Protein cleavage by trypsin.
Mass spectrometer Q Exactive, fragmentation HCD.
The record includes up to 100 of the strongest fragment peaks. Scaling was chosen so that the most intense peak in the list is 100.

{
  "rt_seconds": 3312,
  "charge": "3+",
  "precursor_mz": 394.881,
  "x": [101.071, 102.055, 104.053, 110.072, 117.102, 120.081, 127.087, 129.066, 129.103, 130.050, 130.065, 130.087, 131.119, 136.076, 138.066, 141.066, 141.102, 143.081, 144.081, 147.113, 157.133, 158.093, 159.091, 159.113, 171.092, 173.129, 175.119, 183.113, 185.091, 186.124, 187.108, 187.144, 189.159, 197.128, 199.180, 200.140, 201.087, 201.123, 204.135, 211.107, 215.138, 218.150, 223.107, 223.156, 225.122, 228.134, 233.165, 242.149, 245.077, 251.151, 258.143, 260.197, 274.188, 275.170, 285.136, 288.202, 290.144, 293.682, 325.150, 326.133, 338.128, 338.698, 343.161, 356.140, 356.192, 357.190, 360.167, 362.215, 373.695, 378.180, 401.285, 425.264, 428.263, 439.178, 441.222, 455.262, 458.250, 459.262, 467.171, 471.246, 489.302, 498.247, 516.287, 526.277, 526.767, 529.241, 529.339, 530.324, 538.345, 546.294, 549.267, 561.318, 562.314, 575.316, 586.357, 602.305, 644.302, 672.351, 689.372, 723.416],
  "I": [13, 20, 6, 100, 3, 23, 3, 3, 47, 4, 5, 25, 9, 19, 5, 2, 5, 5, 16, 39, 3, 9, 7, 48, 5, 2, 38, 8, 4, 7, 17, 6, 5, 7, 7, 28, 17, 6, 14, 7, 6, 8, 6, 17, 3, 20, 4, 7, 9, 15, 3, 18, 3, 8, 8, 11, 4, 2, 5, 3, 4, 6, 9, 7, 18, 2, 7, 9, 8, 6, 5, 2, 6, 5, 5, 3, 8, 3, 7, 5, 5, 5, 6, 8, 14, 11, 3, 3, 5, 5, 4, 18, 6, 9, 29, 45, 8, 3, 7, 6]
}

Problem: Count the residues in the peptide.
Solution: Its length is 11 residues.

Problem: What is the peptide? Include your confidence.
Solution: IQAM(ox)HPTLAGK
ID confidence: near certain

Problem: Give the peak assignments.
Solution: 110.072 (imm. H); 129.103 (y1-H2O); 147.113 (y1); 586.357 (y6); 130.087 (y1-NH3); 187.108 (y2-NH3); 526.767 (y10-NH3^2+); 204.135 (y2); 101.071 (imm. Q); 362.215 (y7^2+); 526.277 (y10-H2O^2+); 275.170 (y3); 242.149 (b2); 186.124 (y2-H2O); 356.140 (AM(ox)H internal); 104.053 (imm. M); 723.416 (y7); 471.246 (y9^2+); 489.302 (y5); 290.144 (b5-H2O^2+); 225.122 (b2-NH3); 258.143 (y3-NH3); 293.682 (y6^2+); 357.190 (y10^3+)